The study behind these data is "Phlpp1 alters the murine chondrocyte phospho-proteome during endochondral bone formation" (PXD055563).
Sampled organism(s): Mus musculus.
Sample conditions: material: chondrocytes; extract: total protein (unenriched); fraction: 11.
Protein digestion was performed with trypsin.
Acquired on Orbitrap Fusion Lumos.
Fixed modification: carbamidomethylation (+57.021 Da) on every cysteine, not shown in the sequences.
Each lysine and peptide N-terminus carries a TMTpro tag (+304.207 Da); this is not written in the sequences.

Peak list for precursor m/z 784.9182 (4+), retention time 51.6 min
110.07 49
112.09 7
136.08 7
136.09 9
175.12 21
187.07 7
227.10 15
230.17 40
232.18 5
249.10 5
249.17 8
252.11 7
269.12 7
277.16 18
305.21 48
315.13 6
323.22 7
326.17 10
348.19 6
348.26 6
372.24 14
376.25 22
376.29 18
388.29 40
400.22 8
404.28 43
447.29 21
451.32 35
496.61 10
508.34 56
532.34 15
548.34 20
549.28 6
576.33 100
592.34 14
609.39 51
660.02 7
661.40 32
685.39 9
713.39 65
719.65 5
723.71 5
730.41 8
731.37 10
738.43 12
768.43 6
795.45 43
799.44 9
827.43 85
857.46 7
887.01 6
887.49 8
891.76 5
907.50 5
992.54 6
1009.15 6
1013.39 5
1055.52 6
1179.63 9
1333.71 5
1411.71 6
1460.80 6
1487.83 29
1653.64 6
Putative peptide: AAEHNPMKPEVAGEGSQGETGK (confidence 0.99)
Elemental formula: C115[13C]21H221N31[15N]6O44S; Error: -0.1 ppm; Matched intensity: 66%; Cleavages seen: 13 of 21; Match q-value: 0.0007; Source protein: Speckle targeted PIP5K1A-regulated poly(A) polymerase (Tut1, Q8R3F9); Residues: 729-750; Taxon: Mus musculus; Neutral mass: 3135.644 Da; Order not fixed by the main ion series: P6-M7, P9-E10, V11-Q17
Peak labels: 451.32 [y1], 508.34 [y2], 609.39 [y3], 738.43 [y4], 795.45 [y5], 376.25 [b1], 447.29 [b2], 576.33 [b3], 713.39 [b4], 827.43 [b5], 1055.52 [b7], 1487.83 [b8], 496.61 [b8³⁺], 857.46 [b10²⁺], 992.54 [y7-H2O], 348.19 [b4-H2O²⁺], 348.26 [a1], 548.34 [a3], 685.39 [a4], 799.44 [a5], 187.07 [int(GE)], 227.10 [int(PE)], 252.11 [int(HN)], 315.13 [int(QGE)], 326.17 [int(PEV)], 661.40 [int(PMK)], 887.49 [int(PMKPE)], 110.07 [Imm-H], 305.21 [tag ion]